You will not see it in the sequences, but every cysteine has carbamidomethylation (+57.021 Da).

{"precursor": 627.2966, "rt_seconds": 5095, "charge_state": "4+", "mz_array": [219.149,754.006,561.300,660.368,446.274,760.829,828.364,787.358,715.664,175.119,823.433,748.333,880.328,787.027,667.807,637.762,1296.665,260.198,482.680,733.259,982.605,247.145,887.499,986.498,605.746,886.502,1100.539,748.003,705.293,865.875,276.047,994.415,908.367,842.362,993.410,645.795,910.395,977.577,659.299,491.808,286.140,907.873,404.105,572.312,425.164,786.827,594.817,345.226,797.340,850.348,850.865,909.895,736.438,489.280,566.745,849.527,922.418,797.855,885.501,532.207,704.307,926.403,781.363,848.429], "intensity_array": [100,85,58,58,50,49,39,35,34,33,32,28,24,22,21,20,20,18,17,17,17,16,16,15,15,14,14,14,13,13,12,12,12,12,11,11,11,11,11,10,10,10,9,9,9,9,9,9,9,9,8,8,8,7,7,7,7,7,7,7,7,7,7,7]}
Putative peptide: FVDGLMIHSGDPVNYYVDTAVR, carrying a potassium ion in place of a proton (+37.956 Da) at an undetermined site
Confidence: 90%
From protein: Small ribosomal subunit protein uS3 (RPS3, P23396); Location: 152-173; Measured neutral mass: 2505.157 Da
Ions assigned:
175.119 y1+
219.149 a2+
247.145 b2+
286.140 internal DGL
345.226 y3+
446.274 y4+
561.300 y5+
605.746 b11++
660.368 y6+
715.664 y19+++
754.006 y20+++
760.829 b14++
787.027 y21+++
787.358 y21+++ 13C
797.340 y14++
823.433 y7+
842.362 b15++
865.875 y15++
922.418 y16++
986.498 y8+
1100.539 y9+
1296.665 y11+

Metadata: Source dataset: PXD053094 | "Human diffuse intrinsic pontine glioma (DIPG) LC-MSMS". Organism(s): Homo sapiens. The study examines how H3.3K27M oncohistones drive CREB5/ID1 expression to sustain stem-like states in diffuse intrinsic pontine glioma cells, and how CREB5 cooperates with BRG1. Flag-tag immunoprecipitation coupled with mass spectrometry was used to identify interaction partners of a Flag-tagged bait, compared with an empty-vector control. Sample details: material: anti-Flag immunoprecipitate from whole-cell lysate; extract: Flag affinity pull-down, SDS-PAGE gel bands. Digested with trypsin. Tandem mass spectra were obtained on Q Exactive HF by means of HCD fragmentation.